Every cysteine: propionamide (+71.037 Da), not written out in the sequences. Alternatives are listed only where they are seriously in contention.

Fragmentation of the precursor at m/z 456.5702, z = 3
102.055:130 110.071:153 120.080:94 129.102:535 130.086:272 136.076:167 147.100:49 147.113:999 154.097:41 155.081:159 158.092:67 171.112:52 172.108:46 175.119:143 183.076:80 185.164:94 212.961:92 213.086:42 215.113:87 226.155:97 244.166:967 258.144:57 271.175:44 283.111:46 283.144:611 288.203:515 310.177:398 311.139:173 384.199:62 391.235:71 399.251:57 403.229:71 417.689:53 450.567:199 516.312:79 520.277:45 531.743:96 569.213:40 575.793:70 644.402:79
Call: QAEEEHKIDLR
Conf.: high
Precursor mass error: +3.4 ppm | Bond coverage: 7 of 10 | Order not shown by the fragments: Q1-E3
Peak assignments: immonium E (102.055), immonium H (110.071), y1-NH3 (158.092), a2 (172.108), y1 (175.119), b2-NH3 (183.076), y2-NH3 (271.175), y2 (288.203), b3-H2O (311.139), y6 2+ (391.235), y3 (403.229), b7-H2O 2+ (417.689), precursor-H2O 3+ (450.567), y4 (516.312), y8 2+ (520.277), b9-H2O 2+ (531.743), b5-H2O (569.213), y9-H2O 2+ (575.793), y5 (644.402)

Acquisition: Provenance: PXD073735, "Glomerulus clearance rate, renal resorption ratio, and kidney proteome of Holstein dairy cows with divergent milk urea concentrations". The sample analysed here came from Bos taurus. Conditions of this sample: strain: German Holstein; material: kidney cortex and medulla; medium: total mixed ration, 15% crude protein. enzyme=trypsin. The instrument in this experiment was Q Exactive HF.